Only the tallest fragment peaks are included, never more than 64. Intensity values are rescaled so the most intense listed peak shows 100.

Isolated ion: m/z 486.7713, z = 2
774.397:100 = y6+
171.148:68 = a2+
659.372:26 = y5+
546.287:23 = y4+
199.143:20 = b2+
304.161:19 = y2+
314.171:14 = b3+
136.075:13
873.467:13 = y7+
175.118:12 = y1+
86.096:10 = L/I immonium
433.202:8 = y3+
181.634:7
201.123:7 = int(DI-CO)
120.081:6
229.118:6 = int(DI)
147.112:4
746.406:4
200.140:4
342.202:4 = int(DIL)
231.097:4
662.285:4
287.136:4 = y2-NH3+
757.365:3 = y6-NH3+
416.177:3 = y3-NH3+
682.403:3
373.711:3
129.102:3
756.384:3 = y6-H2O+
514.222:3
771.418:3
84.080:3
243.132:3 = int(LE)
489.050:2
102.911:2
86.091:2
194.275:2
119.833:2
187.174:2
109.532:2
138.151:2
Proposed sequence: VVDILEER
Reliability: 0.99
PTMs: none | Molecular formula: C42H73N11O15 | Share of listed intensity explained: 81% | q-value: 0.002 | Stretches of unproven order: none

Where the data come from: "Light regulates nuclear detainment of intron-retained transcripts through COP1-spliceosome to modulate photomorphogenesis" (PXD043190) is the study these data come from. The sample material stems from Arabidopsis thaliana. Experimental condition: genotype: DCS1 overexpression (YFP tag); treatment: immunoprecipitation bait DCS1 (YFP tag). Proteolysis was carried out with trypsin. MS instrument: Orbitrap Fusion | fragmentation: HCD.